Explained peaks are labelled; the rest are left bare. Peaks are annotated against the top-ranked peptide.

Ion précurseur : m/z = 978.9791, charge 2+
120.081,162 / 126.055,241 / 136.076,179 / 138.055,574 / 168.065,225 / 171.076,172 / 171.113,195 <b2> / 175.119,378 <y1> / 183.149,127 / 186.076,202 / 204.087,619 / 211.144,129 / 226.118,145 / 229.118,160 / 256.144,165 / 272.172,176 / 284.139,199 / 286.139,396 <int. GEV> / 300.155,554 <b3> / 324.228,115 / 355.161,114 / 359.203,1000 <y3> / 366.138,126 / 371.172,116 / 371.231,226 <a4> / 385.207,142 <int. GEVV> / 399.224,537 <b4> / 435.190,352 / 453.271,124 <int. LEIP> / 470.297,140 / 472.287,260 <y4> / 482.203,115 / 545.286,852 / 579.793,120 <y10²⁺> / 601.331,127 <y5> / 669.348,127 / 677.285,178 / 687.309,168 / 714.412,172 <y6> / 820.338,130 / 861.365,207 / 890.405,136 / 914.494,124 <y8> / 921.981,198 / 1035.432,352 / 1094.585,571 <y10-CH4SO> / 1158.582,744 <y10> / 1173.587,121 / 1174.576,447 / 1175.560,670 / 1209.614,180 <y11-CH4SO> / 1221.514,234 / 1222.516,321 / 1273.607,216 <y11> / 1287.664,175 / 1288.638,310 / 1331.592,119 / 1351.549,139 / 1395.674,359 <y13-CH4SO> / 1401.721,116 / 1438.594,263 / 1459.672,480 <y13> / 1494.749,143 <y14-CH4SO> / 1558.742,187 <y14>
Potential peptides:
#1 LGEVVGEDPM[Oxidation]AELEIPSR (prob. 85%)
#2 LGEVVGEDP[Oxidation]MAELEIPSR (prob. 15%)
The peaks do not settle the modification site.
Mods: oxidation on M10; Molecular formula: C83H137N21O31S; Matched intensity: 42%; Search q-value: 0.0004; Protein match: Cartilage intermediate layer protein 1 (CILP, O75339); Residues: 589-606; Order taken from the database: L1-G2, G6-E7, P9-M10, A11-E12, P16-S17

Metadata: The origin of the sample is Homo sapiens. Sample conditions: material: intervertebral disc; extract: 4M guanidine hydrochloride extract, tryptic peptides; fraction: high pH reversed-phase fraction 2. The protease here was trypsin. Recorded with HCD fragmentation (instrument: Orbitrap Fusion Lumos).